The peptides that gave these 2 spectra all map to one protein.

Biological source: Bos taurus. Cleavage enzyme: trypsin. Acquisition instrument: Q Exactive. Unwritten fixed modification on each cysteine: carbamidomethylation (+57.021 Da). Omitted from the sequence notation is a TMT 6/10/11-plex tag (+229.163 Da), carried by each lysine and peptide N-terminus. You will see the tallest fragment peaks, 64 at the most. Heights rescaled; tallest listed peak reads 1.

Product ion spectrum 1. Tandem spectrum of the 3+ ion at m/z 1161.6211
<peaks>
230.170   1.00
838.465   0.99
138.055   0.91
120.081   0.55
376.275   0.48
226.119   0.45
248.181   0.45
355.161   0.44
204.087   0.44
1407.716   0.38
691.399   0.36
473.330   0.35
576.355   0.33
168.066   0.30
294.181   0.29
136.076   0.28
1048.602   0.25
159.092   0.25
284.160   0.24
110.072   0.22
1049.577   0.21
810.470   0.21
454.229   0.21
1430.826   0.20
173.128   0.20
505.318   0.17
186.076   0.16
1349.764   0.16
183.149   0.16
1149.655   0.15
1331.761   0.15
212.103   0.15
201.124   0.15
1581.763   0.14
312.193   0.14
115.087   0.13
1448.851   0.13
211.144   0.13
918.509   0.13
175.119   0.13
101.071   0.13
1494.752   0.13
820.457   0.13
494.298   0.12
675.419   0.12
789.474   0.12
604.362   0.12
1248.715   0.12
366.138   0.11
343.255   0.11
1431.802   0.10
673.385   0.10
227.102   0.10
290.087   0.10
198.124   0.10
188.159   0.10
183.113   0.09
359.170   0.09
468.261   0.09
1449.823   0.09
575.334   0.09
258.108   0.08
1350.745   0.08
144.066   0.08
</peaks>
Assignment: LFNSFPITVTVPQEVSSPNFMENVAEK, probability 0.90
Identified fragments: 101.071 [immonium Q], 120.081 [immonium F], 230.170 [cleaved tag], 294.181 [internal PIT-18], 312.193 [internal PIT], 343.255 [b1], 355.161 [internal PQE], 359.170 [internal PNF], 376.275 [y1], 454.229 [internal VPQE], 505.318 [y2], 576.355 [y3], 604.362 [b3], 673.385 [b4-18], 675.419 [y4], 691.399 [b4], 789.474 [y5], 810.470 [a5], 820.457 [b5-18], 838.465 [b5], 918.509 [y6], 1048.602 [b7], 1149.655 [b8], 1248.715 [b9], 1331.761 [b10-18], 1349.764 [b10], 1407.716 [y10], 1430.826 [b11-18], 1431.802 [b11-17], 1448.851 [b11], 1494.752 [y11], 1581.763 [y12]

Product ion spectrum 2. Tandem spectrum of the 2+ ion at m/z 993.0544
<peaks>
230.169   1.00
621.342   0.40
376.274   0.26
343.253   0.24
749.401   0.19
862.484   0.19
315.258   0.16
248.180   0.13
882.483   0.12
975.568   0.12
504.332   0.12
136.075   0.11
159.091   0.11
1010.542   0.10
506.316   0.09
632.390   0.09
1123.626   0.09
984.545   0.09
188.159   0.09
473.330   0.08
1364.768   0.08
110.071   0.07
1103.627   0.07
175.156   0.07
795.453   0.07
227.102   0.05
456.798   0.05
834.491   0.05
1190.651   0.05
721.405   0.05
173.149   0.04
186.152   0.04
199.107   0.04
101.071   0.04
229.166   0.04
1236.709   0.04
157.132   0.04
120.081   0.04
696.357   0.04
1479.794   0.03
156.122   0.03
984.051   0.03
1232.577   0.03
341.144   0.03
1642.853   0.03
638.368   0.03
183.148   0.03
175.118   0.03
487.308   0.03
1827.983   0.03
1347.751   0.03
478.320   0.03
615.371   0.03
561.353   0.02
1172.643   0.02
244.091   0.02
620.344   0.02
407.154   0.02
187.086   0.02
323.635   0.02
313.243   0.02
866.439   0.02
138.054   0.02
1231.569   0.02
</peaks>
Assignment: LYDQLLQSYQQK, probability 0.99
Identified fragments: 101.071 [immonium Q], 136.075 [immonium Y], 230.169 [cleaved tag], 244.091 [internal DQ], 315.258 [a1], 343.253 [b1], 376.274 [y1], 407.154 [internal YDQ], 478.320 [a2], 487.308 [y2-17], 504.332 [y2], 506.316 [b2], 621.342 [b3], 632.390 [y3], 721.405 [a4], 749.401 [b4], 795.453 [y4], 834.491 [a5], 862.484 [b5], 882.483 [y5], 975.568 [b6], 984.051 [precursor-18^2+], 984.545 [precursor-17^2+], 1010.542 [y6], 1103.627 [b7], 1123.626 [y7], 1172.643 [b8-18], 1190.651 [b8], 1236.709 [y8], 1347.751 [y9-17], 1364.768 [y9], 1479.794 [y10], 1642.853 [y11]

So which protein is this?
Clusterin (CLU, P17697).

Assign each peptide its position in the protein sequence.
LYDQLLQSYQQK (332-343), LFNSFPITVTVPQEVSSPNFMENVAEK (401-427).

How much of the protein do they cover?
Of 439 residues, they cover 39 (9%).